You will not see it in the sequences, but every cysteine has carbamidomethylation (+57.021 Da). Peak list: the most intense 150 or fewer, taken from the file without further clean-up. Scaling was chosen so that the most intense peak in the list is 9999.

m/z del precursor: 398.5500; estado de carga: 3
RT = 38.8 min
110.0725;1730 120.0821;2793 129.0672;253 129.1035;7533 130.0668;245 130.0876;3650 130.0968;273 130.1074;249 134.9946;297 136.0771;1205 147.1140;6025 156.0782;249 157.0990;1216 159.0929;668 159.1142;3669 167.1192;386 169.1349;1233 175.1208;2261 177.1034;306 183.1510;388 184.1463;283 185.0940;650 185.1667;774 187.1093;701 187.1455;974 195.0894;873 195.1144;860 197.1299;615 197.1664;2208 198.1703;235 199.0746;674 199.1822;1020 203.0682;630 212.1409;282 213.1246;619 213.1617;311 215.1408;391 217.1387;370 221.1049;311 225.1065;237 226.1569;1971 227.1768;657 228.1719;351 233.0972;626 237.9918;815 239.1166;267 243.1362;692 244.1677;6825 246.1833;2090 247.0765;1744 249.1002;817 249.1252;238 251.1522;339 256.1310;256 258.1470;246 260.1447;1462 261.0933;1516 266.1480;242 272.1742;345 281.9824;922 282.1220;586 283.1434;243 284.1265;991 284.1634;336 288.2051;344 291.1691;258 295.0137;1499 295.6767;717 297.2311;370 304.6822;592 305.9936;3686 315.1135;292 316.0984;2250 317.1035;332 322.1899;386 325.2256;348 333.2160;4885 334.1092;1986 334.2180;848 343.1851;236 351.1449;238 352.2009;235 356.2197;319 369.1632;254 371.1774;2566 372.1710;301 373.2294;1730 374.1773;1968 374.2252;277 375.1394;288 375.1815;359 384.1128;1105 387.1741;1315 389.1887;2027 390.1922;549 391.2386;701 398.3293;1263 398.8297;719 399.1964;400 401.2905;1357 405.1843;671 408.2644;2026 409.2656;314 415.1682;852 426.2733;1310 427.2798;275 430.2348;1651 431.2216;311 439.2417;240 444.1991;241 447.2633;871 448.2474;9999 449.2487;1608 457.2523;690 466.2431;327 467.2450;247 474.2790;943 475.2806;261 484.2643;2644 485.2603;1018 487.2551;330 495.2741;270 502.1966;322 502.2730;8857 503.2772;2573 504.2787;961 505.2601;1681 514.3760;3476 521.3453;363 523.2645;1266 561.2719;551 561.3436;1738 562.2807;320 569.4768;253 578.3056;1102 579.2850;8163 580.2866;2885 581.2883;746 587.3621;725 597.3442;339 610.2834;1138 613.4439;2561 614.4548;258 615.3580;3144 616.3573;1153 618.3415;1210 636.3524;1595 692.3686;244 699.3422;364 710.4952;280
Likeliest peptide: KMELLMN(deam)SVK
Match probability: 99%
Could also be: none in contention
Formula: C51H92N12O16S2 | Monoisotopic mass: 1192.6196 Da | Precursor error: +7.2 ppm | Share of listed intensity explained: 47% | Cleavages seen: 8 of 9 | Protein's organism: Homo sapiens | Observed mass: 1192.628 Da | Order not fixed by the main ion series: K1-M2
Identified fragments: y4 448.2474, b4 502.2730, y5 579.2850, y1-18 129.1035, y1 147.1140, y3 333.2160, y1-17 130.0876, b5 615.3580, y5 M+1 580.2866, b4-18 484.2643, b4 M+1 503.2772, b3-18 371.1774, int(MN(deam)S-18) 316.0984, y2 246.1833, b3 389.1887, int(MN(deam)S) 334.1092, int(MEL) 374.1773, y4-18 430.2348, y4 M+1 449.2487, b2 260.1447, b5 M+1 616.3573, b4 M+2 504.2787, a4 474.2790, y3 M+1 334.2180, y5 M+2 581.2883, a5 587.3621, y5-18 561.2719, b3 M+1 390.1922, int(MEL) M+1 375.1815, y2-18 228.1719, b5-18 597.3442, int(MN(deam)S-18) M+1 317.1035, y5-18 M+1 562.2807, int(ELL) 356.2197, b7^2+ 431.2216, a4 M+1 475.2806, y6 692.3686

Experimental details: Taxon: Homo sapiens. Digestion enzyme: trypsin. Tandem mass spectra were obtained by HCD.